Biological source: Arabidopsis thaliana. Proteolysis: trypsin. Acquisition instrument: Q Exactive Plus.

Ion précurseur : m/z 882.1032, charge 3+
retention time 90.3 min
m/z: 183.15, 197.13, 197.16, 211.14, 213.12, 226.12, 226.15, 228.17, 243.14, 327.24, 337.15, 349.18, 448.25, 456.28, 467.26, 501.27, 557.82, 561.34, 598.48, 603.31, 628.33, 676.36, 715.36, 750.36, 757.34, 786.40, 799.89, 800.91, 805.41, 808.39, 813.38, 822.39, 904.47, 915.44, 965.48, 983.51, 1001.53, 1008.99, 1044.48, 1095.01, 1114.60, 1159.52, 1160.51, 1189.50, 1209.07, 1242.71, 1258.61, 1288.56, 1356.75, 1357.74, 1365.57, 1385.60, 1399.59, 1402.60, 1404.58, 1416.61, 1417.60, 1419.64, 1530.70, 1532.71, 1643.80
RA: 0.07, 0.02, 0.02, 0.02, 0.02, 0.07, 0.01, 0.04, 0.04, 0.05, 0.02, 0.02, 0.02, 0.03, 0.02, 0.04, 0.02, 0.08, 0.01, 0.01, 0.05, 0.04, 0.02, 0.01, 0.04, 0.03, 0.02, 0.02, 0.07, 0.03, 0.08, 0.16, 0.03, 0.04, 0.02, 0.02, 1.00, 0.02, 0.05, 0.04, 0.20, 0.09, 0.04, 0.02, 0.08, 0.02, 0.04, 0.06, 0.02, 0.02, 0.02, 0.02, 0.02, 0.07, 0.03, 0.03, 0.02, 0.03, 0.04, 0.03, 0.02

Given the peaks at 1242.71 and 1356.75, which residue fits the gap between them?
Gap 114.04: asparagine (N), residue mass 114.04.

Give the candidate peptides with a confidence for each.
KVVEGDSAEEDENKLPVEDIVSSR
Estimated confidence: 99%

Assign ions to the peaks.
197.13 (int(PV)) | 211.14 (b2-NH3) | 228.17 (b2) | 243.14 (int(NK)) | 327.24 (b3) | 349.18 (y3) | 448.25 (y4) | 456.28 (b4) | 501.27 (y9^2) | 557.82 (y10^2) | 561.34 (y5) | 628.33 (b6) | 676.36 (y6) | 715.36 (b7) | 757.34 (b14-NH3^2) | 786.40 (b8) | 800.91 (y14^2) | 805.41 (y7) | 813.38 (b15-H2O^2) | 822.39 (b15^2) | 904.47 (y8) | 915.44 (b9) | 965.48 (y17^2) | 983.51 (y9-H2O) | 1001.53 (y9) | 1008.99 (y18^2) | 1044.48 (b10) | 1095.01 (y20^2) | 1114.60 (y10) | 1159.52 (b11) | 1209.07 (y22^2) | 1242.71 (y11) | 1258.61 (y23^2) | 1288.56 (b12) | 1356.75 (y12) | 1357.74 (y12 iso1) | 1402.60 (b13) | 1530.70 (b14) | 1643.80 (b15)

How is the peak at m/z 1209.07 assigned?
The m/z 1209.07 peak is y22^2, meaning the last 22 residues (VEGDSAEEDENKLPVEDIVSSR), charge 2+.

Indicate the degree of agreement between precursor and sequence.
The theoretical m/z is 882.1031, which gives an error of +0.1 ppm.

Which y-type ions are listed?
y3, y4, y5, y6, y7, y8, y9, y10, y11, y12, y14, y17, y18, y20, y22 and y23.

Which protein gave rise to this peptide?
Translocase of chloroplast 159, chloroplastic (TOC159, O81283), residues 583 to 606 (not unique: other genes encoding it, 4).